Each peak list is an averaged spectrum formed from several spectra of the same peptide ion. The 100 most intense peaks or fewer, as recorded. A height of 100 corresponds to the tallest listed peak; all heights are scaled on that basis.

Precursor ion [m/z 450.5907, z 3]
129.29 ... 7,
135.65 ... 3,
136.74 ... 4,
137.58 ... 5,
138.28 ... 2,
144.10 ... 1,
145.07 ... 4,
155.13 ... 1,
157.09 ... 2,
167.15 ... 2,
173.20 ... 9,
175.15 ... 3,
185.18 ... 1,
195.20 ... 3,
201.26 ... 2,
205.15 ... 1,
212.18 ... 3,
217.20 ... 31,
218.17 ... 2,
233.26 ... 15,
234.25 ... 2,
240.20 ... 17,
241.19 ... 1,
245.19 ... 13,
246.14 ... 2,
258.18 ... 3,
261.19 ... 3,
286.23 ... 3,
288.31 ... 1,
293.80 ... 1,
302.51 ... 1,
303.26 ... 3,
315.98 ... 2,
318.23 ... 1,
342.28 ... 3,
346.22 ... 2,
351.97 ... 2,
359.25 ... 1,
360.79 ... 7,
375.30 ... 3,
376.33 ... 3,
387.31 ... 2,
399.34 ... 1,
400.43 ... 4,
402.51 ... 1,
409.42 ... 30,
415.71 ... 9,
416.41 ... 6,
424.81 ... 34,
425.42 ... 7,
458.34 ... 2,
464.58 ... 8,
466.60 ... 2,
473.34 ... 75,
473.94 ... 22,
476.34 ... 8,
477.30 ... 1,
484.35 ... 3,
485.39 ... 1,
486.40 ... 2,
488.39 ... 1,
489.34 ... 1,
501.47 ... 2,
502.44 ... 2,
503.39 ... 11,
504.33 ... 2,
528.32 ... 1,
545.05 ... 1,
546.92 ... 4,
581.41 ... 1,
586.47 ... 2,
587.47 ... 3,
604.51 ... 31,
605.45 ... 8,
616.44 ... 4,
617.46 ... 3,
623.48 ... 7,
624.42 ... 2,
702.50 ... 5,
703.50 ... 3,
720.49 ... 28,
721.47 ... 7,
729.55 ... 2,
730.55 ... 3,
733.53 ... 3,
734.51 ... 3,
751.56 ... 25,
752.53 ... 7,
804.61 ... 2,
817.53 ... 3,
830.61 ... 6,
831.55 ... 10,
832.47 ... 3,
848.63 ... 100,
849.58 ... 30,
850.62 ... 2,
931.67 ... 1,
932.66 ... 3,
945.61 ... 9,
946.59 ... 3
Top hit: GSIFPPFTSIRK
Probability correct: 99%
Mods: none
Molecular formula: C64H100N16O16
Calculated monoisotopic mass: 1348.7503 Da
Explained intensity: 51%
Cleavages seen: 9 of 11
From protein: NADP-dependent malic enzyme, chloroplastic (MOD1, P16243)
Location: 580-591
Organism: Zea mays
Assignments: 145.07 [b2], 240.20 [b3-H2O], 258.18 [b3], 303.26 [y2], 376.33 [y6++], 387.31 [b4-H2O], 416.41 [y3], 464.58 [y8-H2O++], 473.34 [y8++], 484.35 [b5-H2O], 485.39 [b5-H2O 13C], 503.39 [y4], 504.33 [y4 13C], 546.92 [y9++], 586.47 [y5-H2O], 587.47 [y5-NH3], 604.51 [y5], 605.45 [y5 13C], 733.53 [y6-H2O], 751.56 [y6], 752.53 [y6 13C], 831.55 [y7-NH3], 832.47 [y7-NH3 13C], 848.63 [y7], 849.58 [y7 13C], 945.61 [y8], 946.59 [y8 13C]

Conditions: Derived from Zea mays. Fragmentation | HCD. Low-resolution MS/MS; allow 0.5 m/z on fragment masses.